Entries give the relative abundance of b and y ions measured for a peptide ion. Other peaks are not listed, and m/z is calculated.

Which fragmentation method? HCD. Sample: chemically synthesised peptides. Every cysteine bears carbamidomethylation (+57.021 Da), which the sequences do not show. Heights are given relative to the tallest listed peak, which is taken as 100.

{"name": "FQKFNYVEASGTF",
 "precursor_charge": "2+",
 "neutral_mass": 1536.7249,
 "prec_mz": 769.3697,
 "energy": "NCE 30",
 "data": {"166.086": [100, "y_1"], "267.134": [94, "y_2"], "276.134": [77, "b_2"], "324.155": [12, "y_3"], "404.229": [16, "b_3"], "411.187": [9, "y_4"], "414.706": [7, "b_6++"], "482.225": [14, "y_5"], "528.761": [14, "b_8++"], "551.298": [31, "b_4"], "564.280": [7, "b_9++"], "607.796": [3, "b_10++"], "611.267": [9, "y_6"], "636.306": [6, "b_11++"], "665.341": [25, "b_5"], "686.830": [3, "b_12++"], "710.336": [5, "y_7"], "828.404": [40, "b_6"], "873.399": [2, "y_8"], "927.472": [34, "b_7"], "1056.515": [18, "b_8"], "1127.552": [15, "b_9"], "1134.510": [2, "y_10"], "1214.584": [7, "b_10"], "1262.605": [8, "y_11"], "1271.605": [9, "b_11"], "1372.653": [4, "b_12"]}}

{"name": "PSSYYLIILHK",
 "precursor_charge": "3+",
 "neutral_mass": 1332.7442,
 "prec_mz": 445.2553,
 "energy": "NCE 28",
 "data": {"147.113": [7, "y_1"], "185.092": [5, "b_2"], "255.674": [12, "y_4++"], "272.124": [8, "b_3"], "284.172": [41, "y_2"], "312.216": [17, "y_5++"], "368.758": [5, "y_6++"], "397.256": [45, "y_3"], "435.187": [35, "b_4"], "450.289": [3, "y_7++"], "510.340": [100, "y_4"], "531.821": [4, "y_8++"], "575.337": [5, "y_9++"], "598.251": [68, "b_5"], "618.853": [12, "y_10++"], "623.424": [78, "y_5"], "711.335": [38, "b_6"], "736.508": [18, "y_6"], "824.419": [7, "b_7"], "899.571": [6, "y_7"], "937.503": [1, "b_8"], "1062.635": [1, "y_8"]}}

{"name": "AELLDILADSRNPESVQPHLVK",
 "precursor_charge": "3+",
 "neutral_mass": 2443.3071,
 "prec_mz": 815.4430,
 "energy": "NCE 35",
 "data": {"147.113": [12, "y_1"], "201.087": [100, "b_2"], "246.181": [5, "y_2"], "314.171": [70, "b_3"], "359.265": [10, "y_3"], "427.255": [5, "b_4"], "496.324": [5, "y_4"], "542.282": [22, "b_5"], "567.319": [3, "y_10++"], "593.377": [38, "y_5"], "655.366": [7, "b_6"], "745.907": [32, "y_13++"], "803.421": [13, "y_14++"], "838.939": [34, "y_15++"], "895.481": [36, "y_16++"], "907.536": [8, "y_8"], "952.023": [19, "y_17++"], "1009.537": [36, "y_18++"], "1066.079": [18, "y_19++"], "1122.621": [7, "y_20++"]}}

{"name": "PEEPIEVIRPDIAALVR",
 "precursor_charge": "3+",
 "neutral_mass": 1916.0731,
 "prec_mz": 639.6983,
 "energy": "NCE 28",
 "data": {"175.119": [3, "y_1"], "227.103": [35, "b_2"], "356.145": [38, "b_3"], "505.809": [4, "y_9++"], "532.293": [2, "b_9++"], "562.351": [4, "y_10++"], "566.282": [2, "b_5"], "611.885": [6, "y_11++"], "638.333": [2, "b_11++"], "642.430": [3, "y_6"], "676.406": [7, "y_12++"], "732.948": [6, "y_13++"], "781.475": [100, "y_14++"], "845.996": [55, "y_15++"], "854.509": [2, "y_8"], "910.517": [33, "y_16++"]}}

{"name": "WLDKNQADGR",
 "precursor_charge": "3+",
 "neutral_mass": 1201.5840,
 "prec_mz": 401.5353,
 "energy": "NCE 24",
 "data": {"175.119": [11, "y_1"], "232.140": [39, "y_2"], "300.171": [4, "b_2"], "347.167": [42, "y_3"], "393.201": [20, "b_6++"], "394.704": [20, "y_7++"], "418.204": [25, "y_4"], "452.218": [71, "y_8++"], "486.233": [4, "b_8++"], "508.760": [100, "y_9++"], "546.263": [19, "y_5"], "657.336": [10, "b_5"], "660.306": [33, "y_6"], "785.394": [11, "b_6"]}}

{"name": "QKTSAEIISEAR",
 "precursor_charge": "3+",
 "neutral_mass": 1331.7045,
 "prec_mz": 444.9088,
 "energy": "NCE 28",
 "data": {"175.119": [4, "y_1"], "231.619": [1, "y_4++"], "246.156": [19, "y_2"], "257.161": [1, "b_2"], "288.161": [7, "y_5++"], "323.164": [5, "b_6++"], "344.703": [1, "y_6++"], "375.199": [11, "y_3"], "379.706": [4, "b_7++"], "444.743": [1, "y_8++"], "462.231": [100, "y_4"], "516.278": [2, "b_5"], "575.315": [61, "y_5"], "602.830": [1, "y_11++"], "645.320": [19, "b_6"], "688.399": [11, "y_6"], "758.404": [19, "b_7"], "817.441": [2, "y_7"]}}

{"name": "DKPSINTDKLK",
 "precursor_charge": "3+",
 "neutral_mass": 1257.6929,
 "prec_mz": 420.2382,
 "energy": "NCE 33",
 "data": {"147.113": [29, "y_1"], "194.650": [3, "y_3++"], "244.129": [29, "b_2"], "252.163": [2, "y_4++"], "260.197": [18, "y_2"], "302.687": [9, "y_5++"], "341.182": [11, "b_3"], "359.708": [6, "y_6++"], "388.292": [23, "y_3"], "416.250": [2, "y_7++"], "428.214": [37, "b_4"], "459.766": [11, "y_8++"], "503.319": [26, "y_4"], "508.293": [100, "y_9++"], "541.298": [14, "b_5"], "604.366": [38, "y_5"], "655.341": [3, "b_6"], "718.409": [43, "y_6"], "756.389": [5, "b_7"], "831.493": [17, "y_7"], "918.525": [27, "y_8"]}}

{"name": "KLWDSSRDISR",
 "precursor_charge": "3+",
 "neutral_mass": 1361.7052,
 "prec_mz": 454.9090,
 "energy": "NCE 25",
 "data": {"175.119": [2, "y_1"], "242.186": [4, "b_2"], "262.151": [1, "y_2"], "367.201": [1, "y_6++"], "375.235": [3, "y_3"], "410.717": [26, "y_7++"], "428.266": [1, "b_3"], "437.233": [1, "b_7++"], "468.231": [9, "y_8++"], "490.262": [1, "y_4"], "494.746": [1, "b_8++"], "543.293": [5, "b_4"], "561.270": [100, "y_9++"], "594.804": [1, "b_10++"], "617.812": [96, "y_10++"]}}

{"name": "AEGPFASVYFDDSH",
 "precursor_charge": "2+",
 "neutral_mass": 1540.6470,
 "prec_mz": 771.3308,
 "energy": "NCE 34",
 "data": {"156.077": [100, "y_1"], "201.087": [17, "b_2"], "243.109": [52, "y_2"], "258.108": [12, "b_3"], "355.161": [2, "b_4"], "358.136": [29, "y_3"], "473.163": [34, "y_4"], "502.230": [5, "b_5"], "573.267": [4, "b_6"], "594.254": [1, "y_10++"], "620.231": [37, "y_5"], "642.780": [4, "y_11++"], "660.299": [1, "b_7"], "671.291": [1, "y_12++"], "783.294": [44, "y_6"], "882.363": [13, "y_7"], "969.395": [33, "y_8"], "1040.432": [21, "y_9"], "1187.500": [8, "y_10"], "1284.553": [2, "y_11"], "1341.575": [2, "y_12"]}}

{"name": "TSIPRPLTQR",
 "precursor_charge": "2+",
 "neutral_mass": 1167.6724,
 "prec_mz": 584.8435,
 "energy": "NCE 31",
 "data": {"175.119": [100, "y_1"], "189.087": [57, "b_2"], "303.178": [6, "y_2"], "404.225": [4, "y_3"], "434.262": [55, "y_7++"], "490.804": [6, "y_8++"], "534.320": [5, "y_9++"], "555.325": [26, "b_5"], "614.362": [73, "y_5"], "866.509": [12, "b_8"], "867.516": [16, "y_7"], "994.568": [40, "b_9"]}}

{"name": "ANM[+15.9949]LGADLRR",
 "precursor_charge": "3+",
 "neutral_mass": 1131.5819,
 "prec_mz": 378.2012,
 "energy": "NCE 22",
 "data": {"175.119": [3, "y_1"], "186.087": [15, "b_2"], "222.656": [92, "y_3++"], "280.169": [1, "y_4++"], "315.688": [2, "y_5++"], "333.123": [10, "b_3"], "344.198": [72, "y_6++"], "400.741": [61, "y_7++"], "444.304": [3, "y_3"], "446.207": [2, "b_4"], "474.258": [100, "y_8++"], "479.742": [1, "b_9++"], "531.280": [32, "y_9++"], "689.292": [3, "b_7"]}}

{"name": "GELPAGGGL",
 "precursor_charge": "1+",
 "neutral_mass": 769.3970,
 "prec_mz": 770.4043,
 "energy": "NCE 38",
 "data": {"132.102": [12, "y_1"], "187.071": [38, "b_2"], "189.123": [43, "y_2"], "246.145": [18, "y_3"], "300.155": [14, "b_3"], "303.166": [27, "y_4"], "374.203": [30, "y_5"], "397.208": [5, "b_4"], "471.256": [100, "y_6"], "584.340": [5, "y_7"]}}

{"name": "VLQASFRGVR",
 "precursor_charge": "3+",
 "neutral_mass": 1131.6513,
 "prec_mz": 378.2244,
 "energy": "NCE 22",
 "data": {"175.119": [1, "y_1"], "213.160": [7, "b_2"], "244.159": [1, "y_4++"], "317.693": [1, "y_5++"], "331.209": [1, "y_3"], "341.218": [1, "b_3"], "361.209": [2, "y_6++"], "396.727": [15, "y_7++"], "460.757": [100, "y_8++"], "517.299": [39, "y_9++"], "721.410": [1, "y_6"], "792.448": [1, "y_7"], "859.478": [1, "b_8"]}}